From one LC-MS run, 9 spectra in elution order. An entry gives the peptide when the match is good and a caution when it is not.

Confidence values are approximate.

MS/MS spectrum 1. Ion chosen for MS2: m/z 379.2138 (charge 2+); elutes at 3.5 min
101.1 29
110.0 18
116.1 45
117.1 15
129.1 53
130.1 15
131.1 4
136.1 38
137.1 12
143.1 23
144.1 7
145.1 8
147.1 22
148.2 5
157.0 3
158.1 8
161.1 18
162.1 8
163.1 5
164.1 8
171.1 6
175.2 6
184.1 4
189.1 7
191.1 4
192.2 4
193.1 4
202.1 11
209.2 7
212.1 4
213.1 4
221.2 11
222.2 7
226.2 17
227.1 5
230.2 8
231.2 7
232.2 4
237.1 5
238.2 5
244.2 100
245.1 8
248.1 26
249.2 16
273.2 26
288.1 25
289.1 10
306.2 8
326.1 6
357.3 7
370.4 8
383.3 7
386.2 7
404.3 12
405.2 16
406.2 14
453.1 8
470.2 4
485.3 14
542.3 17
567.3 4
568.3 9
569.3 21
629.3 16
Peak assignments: a2 101.1; b2 129.1; y1 147.1; y2-18 226.2; y2 244.2; b4 273.2; y3 357.3; precursor-18^2 370.4; b6-18 383.3; y5 485.3; y6 542.3; y7 629.3
Call: GASGGALPK
Chance of being right: 99%
Chemical formula: C32H56N10O11
Explained intensity: 37%
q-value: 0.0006

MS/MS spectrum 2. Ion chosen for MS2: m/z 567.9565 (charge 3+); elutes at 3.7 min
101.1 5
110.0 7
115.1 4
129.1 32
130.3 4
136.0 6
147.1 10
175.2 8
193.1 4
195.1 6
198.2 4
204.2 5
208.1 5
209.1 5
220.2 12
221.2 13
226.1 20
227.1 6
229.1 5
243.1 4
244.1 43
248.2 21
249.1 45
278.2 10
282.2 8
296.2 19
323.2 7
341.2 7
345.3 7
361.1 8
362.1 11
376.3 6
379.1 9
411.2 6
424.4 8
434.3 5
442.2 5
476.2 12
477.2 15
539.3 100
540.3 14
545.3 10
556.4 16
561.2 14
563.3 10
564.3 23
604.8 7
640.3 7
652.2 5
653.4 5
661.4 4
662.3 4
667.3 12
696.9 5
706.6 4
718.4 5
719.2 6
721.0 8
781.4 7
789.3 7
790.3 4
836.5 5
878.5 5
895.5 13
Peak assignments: a1 101.1; immonium H 110.0; y1-18 129.1; y1 147.1; y2-18 226.1; y2 244.1; b2-17 249.1; y3 345.3; b3-17 362.1; b3 379.1; y4 442.2; b4-18 476.2; b4-17 477.2; y5 539.3; y5 M+1 540.3; y10^2 561.2; b5-18 563.3; b5-17 564.3; y11^2 604.8; y12^2 662.3; y6 667.3; y7 781.4; b7-18 789.3; y8 895.5
Call: QHLDSPENNKPPTPK
Chance of being right: 99%
Chemical formula: C73H116N22O25
Explained intensity: 60%
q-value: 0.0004

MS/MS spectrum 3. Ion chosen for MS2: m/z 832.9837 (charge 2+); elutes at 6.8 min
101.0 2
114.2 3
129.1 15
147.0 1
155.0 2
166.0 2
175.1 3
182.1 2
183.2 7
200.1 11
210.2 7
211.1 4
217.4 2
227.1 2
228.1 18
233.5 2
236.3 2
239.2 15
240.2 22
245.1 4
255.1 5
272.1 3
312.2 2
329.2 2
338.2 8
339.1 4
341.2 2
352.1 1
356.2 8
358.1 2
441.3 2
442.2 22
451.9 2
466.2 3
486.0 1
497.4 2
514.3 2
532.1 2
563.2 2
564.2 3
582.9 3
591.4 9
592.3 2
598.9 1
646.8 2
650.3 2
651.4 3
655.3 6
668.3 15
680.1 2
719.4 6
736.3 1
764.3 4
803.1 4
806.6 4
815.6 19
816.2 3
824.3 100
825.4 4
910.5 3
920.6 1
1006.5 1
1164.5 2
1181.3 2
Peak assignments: a1 101.0; y1 175.1; a2 200.1; b2-18 210.2; b2 228.1; y2-17 255.1; y2 272.1; y3 329.2; b3-18 338.2; b3 356.2; y4 442.2; b4-18 466.2; b5-17 564.2; y10^2 591.4; y6-17 651.4; y11^2 655.3; y6 668.3; y12^2 719.4
Call: QVQKPFLRPELGPR
Chance of being right: 99%
Chemical formula: C76H125N23O19
Explained intensity: 34%
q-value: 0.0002

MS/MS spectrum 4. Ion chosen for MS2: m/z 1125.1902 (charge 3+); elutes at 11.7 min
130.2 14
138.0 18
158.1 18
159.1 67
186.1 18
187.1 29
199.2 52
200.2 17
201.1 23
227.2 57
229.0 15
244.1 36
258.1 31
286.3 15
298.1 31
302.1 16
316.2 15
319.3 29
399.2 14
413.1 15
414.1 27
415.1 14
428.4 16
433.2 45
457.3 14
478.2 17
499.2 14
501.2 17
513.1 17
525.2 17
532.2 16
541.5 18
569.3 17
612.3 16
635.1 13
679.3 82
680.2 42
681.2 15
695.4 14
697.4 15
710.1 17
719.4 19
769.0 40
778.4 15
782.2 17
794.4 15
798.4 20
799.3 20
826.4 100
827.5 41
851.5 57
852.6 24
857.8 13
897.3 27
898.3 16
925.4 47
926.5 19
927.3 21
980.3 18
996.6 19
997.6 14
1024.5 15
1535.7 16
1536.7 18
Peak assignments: y1-17 158.1; immonium W 159.1; y3-17 302.1; y3 319.3; y4 433.2; y5 532.2; b5 569.3; y6 679.3; y6 M+1 680.2; b6 697.4; y7 794.4; a7 798.4; b7 826.4; b7 M+1 827.5; y8 851.5; y8 M+1 852.6; y17^2 897.3; y18^2 or b8 925.4; y9 or y20-18^2 980.3; a9 996.6; b9 1024.5; y14 1535.7; y14 M+1 1536.7
Call: IRAEVQEVVWGEGAGAGEPEAEEEGDFVNSGR
Chance of being right: 90%
Chemical formula: C143H217N41O54
Explained intensity: 48%
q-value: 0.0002

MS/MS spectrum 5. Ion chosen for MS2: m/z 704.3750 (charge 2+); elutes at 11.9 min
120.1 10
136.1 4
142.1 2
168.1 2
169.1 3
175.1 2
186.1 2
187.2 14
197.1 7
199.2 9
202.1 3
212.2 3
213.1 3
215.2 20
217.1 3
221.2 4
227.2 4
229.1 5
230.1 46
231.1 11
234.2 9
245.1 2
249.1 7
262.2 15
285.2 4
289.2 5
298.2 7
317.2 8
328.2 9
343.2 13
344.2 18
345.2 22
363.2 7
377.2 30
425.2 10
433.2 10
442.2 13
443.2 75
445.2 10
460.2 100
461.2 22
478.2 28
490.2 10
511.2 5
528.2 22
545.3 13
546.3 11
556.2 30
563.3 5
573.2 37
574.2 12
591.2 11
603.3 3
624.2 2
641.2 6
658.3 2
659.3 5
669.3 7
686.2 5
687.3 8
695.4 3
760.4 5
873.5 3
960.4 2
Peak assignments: none made
Call: not identified

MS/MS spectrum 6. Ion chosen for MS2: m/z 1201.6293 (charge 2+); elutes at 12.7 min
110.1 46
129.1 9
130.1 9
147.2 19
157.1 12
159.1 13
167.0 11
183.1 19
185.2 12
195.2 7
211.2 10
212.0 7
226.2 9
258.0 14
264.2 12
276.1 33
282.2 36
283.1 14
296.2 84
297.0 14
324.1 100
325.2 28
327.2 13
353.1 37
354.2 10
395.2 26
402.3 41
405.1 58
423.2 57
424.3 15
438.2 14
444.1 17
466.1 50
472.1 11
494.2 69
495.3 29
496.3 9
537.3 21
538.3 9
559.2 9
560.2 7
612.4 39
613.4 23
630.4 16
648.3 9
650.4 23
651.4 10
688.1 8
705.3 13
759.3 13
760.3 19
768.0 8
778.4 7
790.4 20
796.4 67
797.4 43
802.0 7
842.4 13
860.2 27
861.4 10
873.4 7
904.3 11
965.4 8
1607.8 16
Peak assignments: y1-18 129.1; y1 147.2; immonium W 159.1; a2 296.2; b2 324.1; a3 395.2; y4 402.3; b3-18 405.1; b3 423.2; b3 M+1 424.3; b4 494.2; b4 M+1 495.3; y6 612.4; b6-18 630.4; b6 648.3; b7 705.3; y8-18 778.4; y8 796.4; y8 M+1 797.4; b9 965.4
Call: HWVAPGGPYSAETPGVPSPIAALK
Chance of being right: 90%
Chemical formula: C112H168N28O31
Explained intensity: 50%
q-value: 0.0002

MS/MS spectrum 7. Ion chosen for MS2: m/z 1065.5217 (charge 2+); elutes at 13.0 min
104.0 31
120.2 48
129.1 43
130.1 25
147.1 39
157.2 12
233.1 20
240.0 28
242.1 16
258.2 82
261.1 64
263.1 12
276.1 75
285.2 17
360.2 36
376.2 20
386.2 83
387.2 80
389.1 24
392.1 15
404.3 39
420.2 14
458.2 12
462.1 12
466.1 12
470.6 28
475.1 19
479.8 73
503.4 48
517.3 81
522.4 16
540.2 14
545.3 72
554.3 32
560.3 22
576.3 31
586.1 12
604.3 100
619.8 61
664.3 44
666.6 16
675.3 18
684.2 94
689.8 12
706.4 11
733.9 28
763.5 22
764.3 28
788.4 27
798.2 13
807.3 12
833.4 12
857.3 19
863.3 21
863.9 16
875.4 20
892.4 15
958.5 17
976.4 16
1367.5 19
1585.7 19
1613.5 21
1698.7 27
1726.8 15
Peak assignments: immonium M 104.0; immonium F 120.2; a1 129.1; y1 147.1; y2 276.1; b2 285.2; y3-18 386.2; y3 404.3; b4 503.4; y4 517.3; b10^2 554.3; a5 576.3; b5 604.3; b11^2 619.8; y5 664.3; y12-18^2 706.4; b13^2 733.9; y6 763.5; b7 788.4; b15^2 863.9; b8 875.4; y7 892.4; b9-18 958.5; b9 976.4; b12 1367.5; a14 1585.7; b15 1726.8
Call: RQAFTPSSTMMEVFLQEK
Chance of being right: 99%
Chemical formula: C93H148N24O29S2
Explained intensity: 49%
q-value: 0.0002

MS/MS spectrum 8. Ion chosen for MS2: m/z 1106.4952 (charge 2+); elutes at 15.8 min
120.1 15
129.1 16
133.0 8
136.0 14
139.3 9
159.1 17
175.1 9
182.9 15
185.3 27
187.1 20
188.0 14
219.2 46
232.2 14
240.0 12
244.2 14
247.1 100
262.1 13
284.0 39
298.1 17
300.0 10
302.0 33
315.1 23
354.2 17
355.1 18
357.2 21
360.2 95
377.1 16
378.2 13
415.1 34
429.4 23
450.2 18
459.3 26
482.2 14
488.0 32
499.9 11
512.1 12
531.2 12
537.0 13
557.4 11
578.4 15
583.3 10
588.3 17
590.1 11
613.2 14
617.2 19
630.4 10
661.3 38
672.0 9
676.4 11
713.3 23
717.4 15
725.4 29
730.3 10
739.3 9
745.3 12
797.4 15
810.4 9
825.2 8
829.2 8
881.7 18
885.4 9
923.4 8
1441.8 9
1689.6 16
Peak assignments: y1 175.1; a2 219.2; y2 232.2; b2 247.1; b3 360.2; y4 450.2; b4 459.3; y5 or a5 578.4; b5-18 588.3; y6 725.4
Call: FVLVFNC[+57.0215]DETFDFQAM[+15.9949]GR
Chance of being right: 90%
Chemical formula: C99H142N24O30S2
Explained intensity: 30%
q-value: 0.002

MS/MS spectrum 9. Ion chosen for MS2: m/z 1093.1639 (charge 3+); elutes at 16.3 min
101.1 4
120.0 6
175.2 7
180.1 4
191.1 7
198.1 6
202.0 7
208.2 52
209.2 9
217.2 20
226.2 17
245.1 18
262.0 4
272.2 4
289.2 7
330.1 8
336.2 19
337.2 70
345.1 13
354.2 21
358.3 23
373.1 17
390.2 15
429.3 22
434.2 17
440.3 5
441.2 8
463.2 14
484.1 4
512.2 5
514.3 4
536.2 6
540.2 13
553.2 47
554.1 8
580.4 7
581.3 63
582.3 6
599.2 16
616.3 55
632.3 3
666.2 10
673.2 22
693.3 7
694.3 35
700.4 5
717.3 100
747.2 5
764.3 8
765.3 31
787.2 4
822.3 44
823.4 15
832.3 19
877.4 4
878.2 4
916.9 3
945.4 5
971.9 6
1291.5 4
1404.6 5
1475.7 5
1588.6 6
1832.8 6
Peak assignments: none made
Call: no reliable match

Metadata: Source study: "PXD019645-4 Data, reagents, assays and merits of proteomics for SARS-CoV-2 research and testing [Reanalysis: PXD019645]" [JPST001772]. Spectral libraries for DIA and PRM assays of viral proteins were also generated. Peptides were produced with trypsin as the protease. Spectra from Orbitrap Fusion Lumos. MS2 resolution: low (0.5 m/z tolerance).